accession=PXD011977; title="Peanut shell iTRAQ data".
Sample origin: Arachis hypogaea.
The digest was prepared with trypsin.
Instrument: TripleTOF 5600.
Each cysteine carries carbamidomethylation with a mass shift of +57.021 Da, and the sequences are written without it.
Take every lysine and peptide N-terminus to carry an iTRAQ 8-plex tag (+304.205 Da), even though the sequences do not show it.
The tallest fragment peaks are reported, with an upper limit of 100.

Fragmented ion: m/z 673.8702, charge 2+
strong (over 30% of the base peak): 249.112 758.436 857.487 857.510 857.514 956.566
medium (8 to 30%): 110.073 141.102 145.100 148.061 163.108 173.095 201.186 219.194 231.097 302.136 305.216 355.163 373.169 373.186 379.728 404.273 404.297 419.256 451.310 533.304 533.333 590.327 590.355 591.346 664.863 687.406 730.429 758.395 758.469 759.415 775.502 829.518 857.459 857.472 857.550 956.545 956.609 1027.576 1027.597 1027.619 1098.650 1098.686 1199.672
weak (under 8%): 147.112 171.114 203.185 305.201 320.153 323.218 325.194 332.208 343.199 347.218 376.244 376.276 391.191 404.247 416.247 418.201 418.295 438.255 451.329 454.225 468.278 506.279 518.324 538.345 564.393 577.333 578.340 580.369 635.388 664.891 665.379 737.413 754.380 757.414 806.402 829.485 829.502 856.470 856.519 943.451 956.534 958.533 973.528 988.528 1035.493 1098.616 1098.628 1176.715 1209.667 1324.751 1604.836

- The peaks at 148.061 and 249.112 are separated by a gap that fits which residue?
  Here the gap is 101.051, a match for threonine (T) with its residue mass of 101.048.

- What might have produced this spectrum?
  VEGPAVVAATE
P(correct): 0.99

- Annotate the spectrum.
  148.061 (y1), 231.097 (y2-H2O), 249.112 (y2), 302.136 (y3-H2O), 305.216 (whole tag), 320.153 (y3), 343.199 (int VAAT), 355.163 (int EGPA), 373.169 (y4-H2O), 391.191 (y4), 404.273 (b1), 533.333 (b2), 590.355 (b3), 664.863 (precursor-H2O^2+), 665.379 (precursor-NH3^2+), 687.406 (b4), 757.414 (y8), 758.436 (b5), 829.518 (a6), 857.510 (b6), 956.566 (b7), 1027.619 (b8), 1098.650 (b9), 1199.672 (b10)

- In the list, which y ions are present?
  y1, y2, y3, y4 and y8.

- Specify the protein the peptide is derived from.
  DUF3700 domain-containing protein (Ahy_B04g069402, A0A444ZCH6), residues 226 to 236.

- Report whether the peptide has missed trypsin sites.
  Zero missed sites.

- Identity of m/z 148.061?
  m/z 148.061 represents y1, namely the last residue (E), charge 1+.